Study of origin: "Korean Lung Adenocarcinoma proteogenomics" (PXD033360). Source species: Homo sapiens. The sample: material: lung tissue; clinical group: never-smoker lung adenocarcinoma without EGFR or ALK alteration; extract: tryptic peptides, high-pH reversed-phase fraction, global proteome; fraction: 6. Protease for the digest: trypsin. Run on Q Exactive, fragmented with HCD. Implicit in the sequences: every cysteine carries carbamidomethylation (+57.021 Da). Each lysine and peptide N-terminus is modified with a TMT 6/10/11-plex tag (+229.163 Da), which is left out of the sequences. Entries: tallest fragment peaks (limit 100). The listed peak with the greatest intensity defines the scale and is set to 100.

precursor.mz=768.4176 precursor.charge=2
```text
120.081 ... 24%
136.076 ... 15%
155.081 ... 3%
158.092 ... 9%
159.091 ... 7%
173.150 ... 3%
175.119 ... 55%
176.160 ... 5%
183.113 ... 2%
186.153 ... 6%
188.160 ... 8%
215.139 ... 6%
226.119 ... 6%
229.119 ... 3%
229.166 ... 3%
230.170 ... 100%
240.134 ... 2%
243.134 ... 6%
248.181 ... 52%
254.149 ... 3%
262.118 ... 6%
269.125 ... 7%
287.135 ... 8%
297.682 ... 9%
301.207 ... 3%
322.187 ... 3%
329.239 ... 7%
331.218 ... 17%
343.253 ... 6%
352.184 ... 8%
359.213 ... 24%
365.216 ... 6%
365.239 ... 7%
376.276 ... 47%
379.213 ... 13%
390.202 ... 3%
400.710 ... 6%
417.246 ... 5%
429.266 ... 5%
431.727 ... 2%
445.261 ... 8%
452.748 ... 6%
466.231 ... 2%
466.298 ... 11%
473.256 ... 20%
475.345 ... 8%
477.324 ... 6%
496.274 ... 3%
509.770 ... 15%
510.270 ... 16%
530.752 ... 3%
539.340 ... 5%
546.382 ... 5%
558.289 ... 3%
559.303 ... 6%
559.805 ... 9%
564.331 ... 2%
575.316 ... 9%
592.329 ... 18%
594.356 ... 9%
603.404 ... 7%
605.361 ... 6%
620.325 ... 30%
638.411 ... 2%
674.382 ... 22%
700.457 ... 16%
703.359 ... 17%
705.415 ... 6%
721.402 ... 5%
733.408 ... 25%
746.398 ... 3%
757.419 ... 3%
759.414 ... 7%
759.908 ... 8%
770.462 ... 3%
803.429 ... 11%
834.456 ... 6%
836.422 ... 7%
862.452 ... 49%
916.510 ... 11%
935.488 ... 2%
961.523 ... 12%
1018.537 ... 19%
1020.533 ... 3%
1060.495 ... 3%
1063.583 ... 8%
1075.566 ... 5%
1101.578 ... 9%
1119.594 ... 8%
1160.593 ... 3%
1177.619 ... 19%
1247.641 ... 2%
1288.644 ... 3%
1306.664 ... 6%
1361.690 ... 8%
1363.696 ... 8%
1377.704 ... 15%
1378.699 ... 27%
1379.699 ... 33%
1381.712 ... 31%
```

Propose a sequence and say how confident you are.
ENFLEVGTLER (almost certain, 99%)

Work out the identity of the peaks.
230.170 = intact tag, 175.119 = y1, 862.452 = b5, 620.325 = b3, 733.408 = b4, 359.213 = b1, 120.081 = immonium F, 674.382 = y6, 473.256 = b2, 1177.619 = y10, 1018.537 = b7, 592.329 = a3, 331.218 = a1, 961.523 = b6, 803.429 = y7, 916.510 = y8, 1101.578 = b8-H2O, 575.316 = y5, 158.092 = y1-NH3, 1063.583 = y9, 1119.594 = b8, 445.261 = a2, 287.135 = y2-NH3, 759.908 = prec-NH3 2+, 759.414 = prec-H2O 2+, 834.456 = a5, 705.415 = a4, 417.246 = y3, 390.202 = int FLE, 1160.593 = y10-NH3, 558.289 = y5-NH3

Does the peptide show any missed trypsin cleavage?
It has none.

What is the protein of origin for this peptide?
Kin of IRRE-like protein 1 (KIRREL1, Q96J84), residues 430 to 440.

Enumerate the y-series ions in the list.
y1, y3, y5, y6, y7, y8, y9 and y10.